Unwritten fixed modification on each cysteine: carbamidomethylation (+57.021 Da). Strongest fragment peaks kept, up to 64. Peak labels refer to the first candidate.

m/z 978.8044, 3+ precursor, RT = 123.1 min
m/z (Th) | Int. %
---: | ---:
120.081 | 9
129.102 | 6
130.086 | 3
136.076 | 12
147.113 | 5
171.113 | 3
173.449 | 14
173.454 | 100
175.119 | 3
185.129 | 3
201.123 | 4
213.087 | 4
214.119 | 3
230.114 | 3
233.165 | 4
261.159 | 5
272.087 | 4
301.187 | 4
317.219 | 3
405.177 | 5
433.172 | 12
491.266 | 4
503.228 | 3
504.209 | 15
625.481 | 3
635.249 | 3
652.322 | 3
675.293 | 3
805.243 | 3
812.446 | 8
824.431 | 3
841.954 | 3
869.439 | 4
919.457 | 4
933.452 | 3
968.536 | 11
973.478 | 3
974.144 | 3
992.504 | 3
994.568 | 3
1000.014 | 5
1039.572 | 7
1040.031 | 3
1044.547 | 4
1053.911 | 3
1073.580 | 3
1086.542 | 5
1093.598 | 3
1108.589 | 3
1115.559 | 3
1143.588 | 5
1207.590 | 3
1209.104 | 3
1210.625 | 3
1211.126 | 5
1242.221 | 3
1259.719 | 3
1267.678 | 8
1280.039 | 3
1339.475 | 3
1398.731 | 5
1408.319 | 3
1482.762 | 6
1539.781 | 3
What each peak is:
- y1-H2O, 129.102
- y1-NH3, 130.086
- Imm-Y, 136.076
- y1, 147.113
- b2, 213.087
- a4, 405.177
- b4, 433.172
- y4, 491.266
- b5, 504.209
- y7, 812.446
- y9, 968.536
- y10, 1039.572
- y23-NH3^2, 1207.590
- y12, 1267.678
- y13, 1398.731
Match: (-17.03)-QTGYAM(+15.99)LSSGSVQQVMDLAGVAHLCAIK
Conf.: 0.45
Other contenders: (-17.03)-QTGYAMLSSGSVQQVM(+15.99)DLAGVAHLCAIK (0.45)
The fragments leave the site open.
Protein: Pyruvate:ferredoxin (Flavodoxin) oxidoreductase (nifJ, A0A2D3W8V3); Protein's organism: Sulfurospirillum cavolei; Neutral mass: 2933.391 Da

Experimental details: The study's record names Sulfurospirillum multivorans and Sulfurospirillum cavolei NBRC 109482. Conditions of this sample: material: cells; extract: crude extract, short SDS gel cleanup. The enzyme used for digestion was trypsin. The mass spectrometer used was Orbitrap Fusion, with HCD as the fragmentation method.